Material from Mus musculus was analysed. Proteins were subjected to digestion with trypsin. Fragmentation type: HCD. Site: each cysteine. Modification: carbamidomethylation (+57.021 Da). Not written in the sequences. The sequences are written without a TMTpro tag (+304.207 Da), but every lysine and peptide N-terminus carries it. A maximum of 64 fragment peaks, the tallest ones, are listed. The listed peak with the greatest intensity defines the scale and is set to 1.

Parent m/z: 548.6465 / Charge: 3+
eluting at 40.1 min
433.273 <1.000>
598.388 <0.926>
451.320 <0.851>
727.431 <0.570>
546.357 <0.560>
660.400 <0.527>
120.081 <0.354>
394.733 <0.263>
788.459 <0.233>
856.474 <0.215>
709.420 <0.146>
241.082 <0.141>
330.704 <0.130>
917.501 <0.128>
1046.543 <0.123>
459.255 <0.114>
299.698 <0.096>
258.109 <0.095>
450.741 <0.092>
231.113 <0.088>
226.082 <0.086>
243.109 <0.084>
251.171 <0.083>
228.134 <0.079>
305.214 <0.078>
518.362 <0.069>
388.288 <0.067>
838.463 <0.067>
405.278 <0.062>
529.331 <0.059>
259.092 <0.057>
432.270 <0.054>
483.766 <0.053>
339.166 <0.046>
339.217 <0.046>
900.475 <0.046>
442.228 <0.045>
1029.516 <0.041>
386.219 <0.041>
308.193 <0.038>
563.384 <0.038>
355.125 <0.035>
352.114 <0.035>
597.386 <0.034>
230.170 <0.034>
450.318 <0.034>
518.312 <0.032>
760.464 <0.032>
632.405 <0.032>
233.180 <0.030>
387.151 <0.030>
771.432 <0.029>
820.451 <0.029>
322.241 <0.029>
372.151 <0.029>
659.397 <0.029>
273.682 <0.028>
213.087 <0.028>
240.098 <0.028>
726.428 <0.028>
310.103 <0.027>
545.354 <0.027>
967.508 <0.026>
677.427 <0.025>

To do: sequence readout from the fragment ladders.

Charge 3+ and m/z 548.6465 put the neutral mass of the precursor at 1642.918 Da.

y series, C-terminal end first, starting from the mass of water plus a proton (19.018):
y1 451.320: +432.302 = K(+304.21)
y2 598.388: +147.068 = F
y3 727.431: +129.043 = E
y4 856.474: +129.043 = E
Step from the final y ion to the whole peptide (MH+): 787.45 = a stretch of undetermined residues

The b series is read from the N-terminus and starts from a proton (1.007):
b1 433.273: +432.266 = Q with the terminal +304.21
b2 546.357: +113.084 = L/I
b3 660.400: +114.043 = N
b4 788.459: +128.059 = Q
b5 917.501: +129.042 = E
b6 1046.543: +129.042 = E
Gap from the last b ion to MH+ - H2O: 579.37 = a gap consistent with F + K(+304.21)

The peptide assignment is QINQEEFK, for which the calculated mass is 1642.918 Da. The masses do not tell L from I, so that choice is not read from the ladders.

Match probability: 0.99
Annotated peaks:
433.273: b(1)+
598.388: y(2)+
451.320: y(1)+
727.431: y(3)+
546.357: b(2)+
660.400: b(3)+
120.081: immonium F
788.459: b(4)+
856.474: y(4)+
709.420: y(3)-H2O+
241.082: int EE-H2O
917.501: b(5)+
1046.543: b(6)+
299.698: y(2)++
258.109: int QE
243.109: int NQ
228.134: int IN
305.214: tag ion
518.362: a(2)+
838.463: y(4)-H2O+
405.278: a(1)+
529.331: b(2)-NH3+
259.092: int EE
483.766: y(5)-H2O++
900.475: b(5)-NH3+
1029.516: b(6)-NH3+
760.464: a(4)+
632.405: a(3)+
387.151: int QEE
771.432: b(4)-NH3+
372.151: int NQE
240.098: int QE-H2O
967.508: y(5)-NH3+